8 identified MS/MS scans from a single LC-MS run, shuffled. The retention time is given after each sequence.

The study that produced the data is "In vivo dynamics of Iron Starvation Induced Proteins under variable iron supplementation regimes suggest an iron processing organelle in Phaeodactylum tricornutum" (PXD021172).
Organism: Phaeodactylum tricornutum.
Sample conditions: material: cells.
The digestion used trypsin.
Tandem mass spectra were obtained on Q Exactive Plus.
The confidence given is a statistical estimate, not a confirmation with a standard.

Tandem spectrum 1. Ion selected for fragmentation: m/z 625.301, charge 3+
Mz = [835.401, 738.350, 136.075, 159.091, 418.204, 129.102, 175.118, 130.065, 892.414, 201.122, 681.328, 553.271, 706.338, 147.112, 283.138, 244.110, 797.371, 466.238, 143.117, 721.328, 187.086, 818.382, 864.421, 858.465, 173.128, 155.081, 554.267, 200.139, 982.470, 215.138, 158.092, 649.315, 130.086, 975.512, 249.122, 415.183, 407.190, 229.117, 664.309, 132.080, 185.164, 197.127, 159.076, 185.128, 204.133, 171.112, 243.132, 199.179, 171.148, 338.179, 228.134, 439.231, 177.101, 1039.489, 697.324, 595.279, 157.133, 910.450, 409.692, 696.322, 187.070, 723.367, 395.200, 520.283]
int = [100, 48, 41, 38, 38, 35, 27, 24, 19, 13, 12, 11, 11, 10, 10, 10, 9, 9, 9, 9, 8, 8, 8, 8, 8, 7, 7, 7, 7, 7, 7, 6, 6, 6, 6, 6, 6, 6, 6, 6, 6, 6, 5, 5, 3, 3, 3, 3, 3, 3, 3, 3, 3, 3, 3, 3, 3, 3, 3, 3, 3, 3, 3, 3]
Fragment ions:
136.075 Y immonium
155.081 int PG
158.092 y1-NH3
159.076 int EG-CO
159.091 W immonium
175.118 y1
187.070 int EG
201.122 int DL-CO
215.138 int LE-CO
229.117 int DL
243.132 int LE
283.138 int PGQ
338.179 y2
407.190 b3
409.692 y7-NH3^2
415.183 int DLEG
418.204 y7^2
439.231 y3
553.271 y4
649.315 b5
664.309 y5-NH3
681.328 y5
706.338 b6
721.328 y6-NH3
738.350 y6
818.382 y7-NH3
835.401 y7
864.421 a7
892.414 b7
982.470 y8
1039.489 b8
Proposed peptide: KYDLEGWFPGQNTYR - high
Eluted at 54.0 min

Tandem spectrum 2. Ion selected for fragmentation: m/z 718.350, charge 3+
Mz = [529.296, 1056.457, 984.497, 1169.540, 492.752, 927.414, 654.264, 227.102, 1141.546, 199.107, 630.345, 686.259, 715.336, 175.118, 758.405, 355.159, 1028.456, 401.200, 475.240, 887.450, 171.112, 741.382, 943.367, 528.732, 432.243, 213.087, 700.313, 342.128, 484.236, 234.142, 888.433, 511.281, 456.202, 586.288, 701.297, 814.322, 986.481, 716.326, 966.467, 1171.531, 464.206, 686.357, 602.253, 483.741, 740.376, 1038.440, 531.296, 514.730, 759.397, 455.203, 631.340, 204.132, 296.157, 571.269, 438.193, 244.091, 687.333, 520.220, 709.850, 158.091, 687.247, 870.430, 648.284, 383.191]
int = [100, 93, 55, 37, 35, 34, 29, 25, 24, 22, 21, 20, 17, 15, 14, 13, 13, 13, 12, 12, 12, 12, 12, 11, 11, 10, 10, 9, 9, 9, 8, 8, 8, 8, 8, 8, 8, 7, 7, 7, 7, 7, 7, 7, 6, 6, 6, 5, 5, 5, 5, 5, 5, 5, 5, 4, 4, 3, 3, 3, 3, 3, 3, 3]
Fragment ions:
171.112 b2
199.107 int TP
213.087 int PD
227.102 int EP
234.142 y2
342.128 int DEP
355.159 int PEQ
383.191 int PPTS
432.243 y4
455.203 b9-H2O^2
464.206 b9^2
483.741 y9-H2O^2
484.236 y9-NH3^2
492.752 y9^2
511.281 y5-H2O
520.220 b10-NH3^2
528.732 b10^2
529.296 y5
586.288 b6
630.345 y6
715.336 b7
741.382 y7-NH3
758.405 y7
887.450 y8
927.414 b9
984.497 y9
1028.456 a10
1038.440 b10-H2O
1056.457 b10
1141.546 a11
1169.540 b11
Proposed peptide: LGSGRDEPDELPEQTPPTSK - high
Eluted at 27.7 min

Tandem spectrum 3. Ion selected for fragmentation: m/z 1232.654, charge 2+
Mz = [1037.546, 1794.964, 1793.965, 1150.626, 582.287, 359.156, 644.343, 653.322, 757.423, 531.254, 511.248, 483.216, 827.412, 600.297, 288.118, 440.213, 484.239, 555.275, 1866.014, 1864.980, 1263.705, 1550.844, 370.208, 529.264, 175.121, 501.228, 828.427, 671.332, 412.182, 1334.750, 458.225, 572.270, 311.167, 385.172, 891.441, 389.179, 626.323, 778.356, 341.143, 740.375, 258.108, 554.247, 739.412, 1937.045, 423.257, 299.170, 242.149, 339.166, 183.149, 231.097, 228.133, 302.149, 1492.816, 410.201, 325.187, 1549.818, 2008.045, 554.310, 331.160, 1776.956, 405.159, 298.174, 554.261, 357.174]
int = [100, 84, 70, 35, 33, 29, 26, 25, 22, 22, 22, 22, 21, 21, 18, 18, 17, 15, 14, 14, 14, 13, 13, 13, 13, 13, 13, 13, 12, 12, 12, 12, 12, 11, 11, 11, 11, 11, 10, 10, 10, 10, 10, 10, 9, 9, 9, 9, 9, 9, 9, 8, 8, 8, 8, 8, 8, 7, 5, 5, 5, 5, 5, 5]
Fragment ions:
228.133 int GAV
231.097 b2
242.149 int AVA
258.108 int EGA
288.118 b3
298.174 int PIS
299.170 int GAVA
302.149 int PFG
311.167 int AAAP
331.160 a4
341.143 b4-H2O
357.174 int EGAV
359.156 b4
389.179 int PFGS
405.159 int SWM
423.257 y3
440.213 b5-H2O
458.225 b5
511.248 b6-H2O
529.264 b6
531.254 int PFGSAA
582.287 b7-H2O
600.297 b7
653.322 b8-H2O
671.332 b8
740.375 y5
778.356 int PISWMY
827.412 y6
1037.546 y8
1150.626 y9
1263.705 y10
1334.750 y11
1492.816 y13
1549.818 y14
1776.956 y16-NH3
1793.965 y16
1794.964 y16 M+1
1864.980 y17
Proposed peptide: TEGAVAAAPFGSAAILPISWMYIK - high
Eluted at 89.9 min

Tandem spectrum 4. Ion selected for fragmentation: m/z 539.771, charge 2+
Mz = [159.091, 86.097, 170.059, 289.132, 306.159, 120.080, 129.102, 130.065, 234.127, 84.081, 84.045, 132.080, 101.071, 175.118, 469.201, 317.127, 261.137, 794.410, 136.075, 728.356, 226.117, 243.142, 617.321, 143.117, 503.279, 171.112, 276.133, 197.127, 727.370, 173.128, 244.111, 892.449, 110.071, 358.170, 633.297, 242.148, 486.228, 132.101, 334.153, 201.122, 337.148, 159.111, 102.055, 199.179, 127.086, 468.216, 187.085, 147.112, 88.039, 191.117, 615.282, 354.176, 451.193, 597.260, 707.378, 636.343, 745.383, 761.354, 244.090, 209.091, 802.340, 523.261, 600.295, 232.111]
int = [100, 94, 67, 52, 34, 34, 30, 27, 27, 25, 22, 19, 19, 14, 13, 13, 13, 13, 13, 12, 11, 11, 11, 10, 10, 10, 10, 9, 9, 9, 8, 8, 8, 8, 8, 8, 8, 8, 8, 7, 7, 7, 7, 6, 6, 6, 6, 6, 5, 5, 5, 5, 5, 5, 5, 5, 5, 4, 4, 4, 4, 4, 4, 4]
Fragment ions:
84.045 Q-NH3 immonium
84.081 K-NH3 immonium
86.097 L/I immonium
88.039 D immonium
101.071 Q immonium
120.080 F immonium
132.101 y1
159.091 W immonium
242.148 y2-H2O
243.142 y4-H2O^2
306.159 a2
334.153 b2
358.170 int NKD
486.228 int QNKD
503.279 y4
600.295 y5-NH3
617.321 y5
727.370 y6-H2O
728.356 y6-NH3
745.383 y6
802.340 b6-NH3
892.449 y7
Proposed peptide: WFQNKDQL - high
Eluted at 37.0 min

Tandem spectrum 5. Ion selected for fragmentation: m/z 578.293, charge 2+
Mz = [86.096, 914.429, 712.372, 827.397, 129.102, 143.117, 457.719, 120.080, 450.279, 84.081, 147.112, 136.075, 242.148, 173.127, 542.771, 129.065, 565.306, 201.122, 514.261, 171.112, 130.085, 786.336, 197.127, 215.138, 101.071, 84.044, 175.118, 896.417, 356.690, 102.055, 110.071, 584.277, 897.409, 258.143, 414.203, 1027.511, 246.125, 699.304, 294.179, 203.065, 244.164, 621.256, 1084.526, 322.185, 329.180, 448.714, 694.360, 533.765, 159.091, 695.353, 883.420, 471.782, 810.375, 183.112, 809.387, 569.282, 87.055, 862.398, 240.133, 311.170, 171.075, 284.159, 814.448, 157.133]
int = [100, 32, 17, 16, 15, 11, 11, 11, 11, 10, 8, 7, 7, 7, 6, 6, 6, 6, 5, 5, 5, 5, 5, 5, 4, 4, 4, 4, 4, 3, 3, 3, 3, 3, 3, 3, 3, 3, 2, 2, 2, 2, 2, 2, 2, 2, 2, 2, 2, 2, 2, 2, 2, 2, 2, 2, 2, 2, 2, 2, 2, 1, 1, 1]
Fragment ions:
84.081 K-NH3 immonium
86.096 L/I immonium
101.071 a2
120.080 F immonium
129.065 b2
129.102 y1-H2O
130.085 y1-NH3
143.117 int GL-CO
147.112 y1
171.112 int GL
173.127 int LS-CO
183.112 int LS-H2O
201.122 int LS
203.065 int SD
240.133 int GLS-H2O
242.148 b3
258.143 int GLS
294.179 y2
311.170 b4-H2O
329.180 b4
356.690 y5^2
414.203 y6^2
448.714 y7-H2O^2
450.279 y3
457.719 y7^2
514.261 y8^2
533.765 y9-H2O^2
542.771 y9^2
565.306 y4
569.282 prec-H2O^2
694.360 y5-H2O
695.353 y5-NH3
712.372 y5
809.387 y6-H2O
810.375 y6-NH3
827.397 y6
862.398 b8
896.417 y7-H2O
897.409 y7-NH3
914.429 y7
1027.511 y8
1084.526 y9
Proposed peptide: AGLSDFDRFK - high
Eluted at 39.4 min

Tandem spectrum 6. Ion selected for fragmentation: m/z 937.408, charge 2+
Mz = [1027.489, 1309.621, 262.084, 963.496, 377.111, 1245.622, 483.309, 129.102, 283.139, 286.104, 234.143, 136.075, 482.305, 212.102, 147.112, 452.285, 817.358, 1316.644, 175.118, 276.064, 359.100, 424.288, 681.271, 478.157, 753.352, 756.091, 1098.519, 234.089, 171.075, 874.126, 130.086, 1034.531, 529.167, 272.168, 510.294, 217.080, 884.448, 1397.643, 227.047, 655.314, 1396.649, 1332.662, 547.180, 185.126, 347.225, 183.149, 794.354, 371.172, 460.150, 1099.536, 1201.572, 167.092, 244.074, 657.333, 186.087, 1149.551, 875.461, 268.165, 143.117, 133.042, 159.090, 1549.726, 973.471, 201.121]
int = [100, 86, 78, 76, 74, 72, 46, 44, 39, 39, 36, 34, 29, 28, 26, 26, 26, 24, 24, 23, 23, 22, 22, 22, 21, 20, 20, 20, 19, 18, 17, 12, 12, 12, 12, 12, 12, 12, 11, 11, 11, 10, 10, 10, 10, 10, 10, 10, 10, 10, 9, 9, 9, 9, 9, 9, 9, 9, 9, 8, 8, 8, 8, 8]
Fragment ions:
129.102 y1-H2O
130.086 y1-NH3
133.042 C(cam) immonium
136.075 Y immonium
147.112 y1
186.087 int NA
201.121 int IS
212.102 int PN
217.080 int DT
234.089 a2
234.143 y2
244.074 b2-H2O
262.084 b2
276.064 int C(+57.02)D
283.139 int PNA
347.225 y3
359.100 b3-H2O
371.172 int PLC(+57.02)
377.111 b3
460.150 b4-H2O
478.157 b4
510.294 y4
547.180 b5-H2O
655.314 y11^2
681.271 int PLC(+57.02)M(+15.99)Y
753.352 y6-CH4SO
794.354 int PLC(+57.02)M(+15.99)YI
817.358 y6
963.496 y8-CH4SO
1027.489 y8
1034.531 y9-CH4SO
1098.519 y9
1245.622 y11-CH4SO
1309.621 y11
1332.662 y12-CH4SO
1396.649 y12
1397.643 y12 M+1
Proposed peptide: TC(+57.02)DTSPNAPLC(+57.02)M(+15.99)YISK - high
Eluted at 43.4 min

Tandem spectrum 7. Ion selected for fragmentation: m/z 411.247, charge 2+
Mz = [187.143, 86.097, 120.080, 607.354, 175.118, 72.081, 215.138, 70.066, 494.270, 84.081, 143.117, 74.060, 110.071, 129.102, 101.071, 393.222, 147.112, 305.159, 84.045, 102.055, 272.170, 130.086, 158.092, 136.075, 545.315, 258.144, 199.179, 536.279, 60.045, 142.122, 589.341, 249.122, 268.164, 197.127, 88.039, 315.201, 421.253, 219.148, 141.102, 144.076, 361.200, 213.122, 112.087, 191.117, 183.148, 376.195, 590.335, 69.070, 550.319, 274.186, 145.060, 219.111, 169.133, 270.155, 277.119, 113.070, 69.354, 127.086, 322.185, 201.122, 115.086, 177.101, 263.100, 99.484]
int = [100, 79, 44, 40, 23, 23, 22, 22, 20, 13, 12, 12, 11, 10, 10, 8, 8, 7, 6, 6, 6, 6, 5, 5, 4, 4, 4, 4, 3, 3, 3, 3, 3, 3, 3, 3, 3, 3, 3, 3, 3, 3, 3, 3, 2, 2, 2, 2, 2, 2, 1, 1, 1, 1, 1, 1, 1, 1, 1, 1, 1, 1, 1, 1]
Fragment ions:
74.060 a1
86.097 L/I immonium
112.087 R-NH3 immonium
120.080 F immonium
158.092 y1-NH3
175.118 y1
187.143 a2
191.117 int AF-CO
197.127 b2-H2O
215.138 b2
219.111 int AF
305.159 y2-NH3
322.185 y2
376.195 y3-NH3
393.222 y3
494.270 y4
589.341 y5-H2O
607.354 y5
Proposed peptide: TLLTAFR - high
Eluted at 43.0 min

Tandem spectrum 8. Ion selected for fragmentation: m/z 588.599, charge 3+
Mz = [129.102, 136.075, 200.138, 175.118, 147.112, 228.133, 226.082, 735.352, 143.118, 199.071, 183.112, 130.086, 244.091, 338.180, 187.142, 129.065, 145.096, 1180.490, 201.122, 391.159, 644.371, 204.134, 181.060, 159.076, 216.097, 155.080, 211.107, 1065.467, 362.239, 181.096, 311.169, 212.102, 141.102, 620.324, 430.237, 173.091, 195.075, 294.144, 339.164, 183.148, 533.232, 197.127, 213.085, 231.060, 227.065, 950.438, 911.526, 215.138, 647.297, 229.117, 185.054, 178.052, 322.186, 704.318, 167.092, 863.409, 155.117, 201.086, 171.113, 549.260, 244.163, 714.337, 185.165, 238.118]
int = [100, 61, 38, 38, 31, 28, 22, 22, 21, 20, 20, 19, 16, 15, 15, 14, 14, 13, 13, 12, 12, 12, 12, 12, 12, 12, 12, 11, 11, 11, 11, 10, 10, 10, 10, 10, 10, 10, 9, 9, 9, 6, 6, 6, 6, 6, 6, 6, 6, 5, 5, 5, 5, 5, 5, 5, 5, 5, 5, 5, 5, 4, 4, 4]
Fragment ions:
129.102 y1-H2O
130.086 y1-NH3
147.112 y1
216.097 a2
226.082 b2-H2O
227.065 b2-NH3
244.091 b2
339.164 b3-H2O
362.239 y3
533.232 y9^2
620.324 y5
647.297 y11^2
704.318 y12^2
735.352 y6
863.409 y7
950.438 y8
1065.467 y9
1180.490 y10
Proposed peptide: ENLNLDDSQDEESKK - fairly high
Eluted at 20.0 min